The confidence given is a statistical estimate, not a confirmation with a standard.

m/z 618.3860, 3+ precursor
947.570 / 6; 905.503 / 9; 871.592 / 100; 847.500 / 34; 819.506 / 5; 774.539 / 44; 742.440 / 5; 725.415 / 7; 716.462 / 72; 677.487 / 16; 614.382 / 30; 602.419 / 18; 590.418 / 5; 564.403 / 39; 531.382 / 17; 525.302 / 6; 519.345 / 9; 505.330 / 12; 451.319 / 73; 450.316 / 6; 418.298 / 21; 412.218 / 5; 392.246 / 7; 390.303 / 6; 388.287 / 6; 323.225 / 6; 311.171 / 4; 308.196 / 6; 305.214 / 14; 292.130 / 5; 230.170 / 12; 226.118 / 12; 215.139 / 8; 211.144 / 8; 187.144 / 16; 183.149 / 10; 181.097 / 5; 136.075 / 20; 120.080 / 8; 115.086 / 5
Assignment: TLQSLLTPQPPLLK[TMTpro]
Probability: 0.90
Formula: C80[13C]7H150N18[15N]2O23 | Calculated monoisotopic mass: 1852.1358 Da | Intensity explained: 51% | Cleavages seen: 6 of 13 | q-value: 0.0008 | Protein match: MKIAA0225 protein (Nup205, Q6ZQG1) | Location: 1594-1607 | Species: Mus musculus
Assigned peaks: 451.319 y1 | 564.403 y2 | 677.487 y3 | 774.539 y4 | 871.592 y5 | 215.139 b2 | 412.218 b4-H2O | 525.302 b5-H2O | 187.144 a2 | 183.149 int(PL-CO) | 211.144 int(PL) | 226.118 int(PQ) | 308.196 int(PPL) | 305.214 intact tag

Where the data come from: Taxon: Mus musculus. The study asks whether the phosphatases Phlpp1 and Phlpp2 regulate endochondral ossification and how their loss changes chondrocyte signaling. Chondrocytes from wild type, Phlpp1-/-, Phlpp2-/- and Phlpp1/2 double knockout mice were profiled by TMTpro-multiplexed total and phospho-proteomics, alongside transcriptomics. The sample: material: chondrocytes; extract: total protein (unenriched); fraction: 03. The protein sample was treated with trypsin for digestion. MS instrument: Orbitrap Fusion Lumos.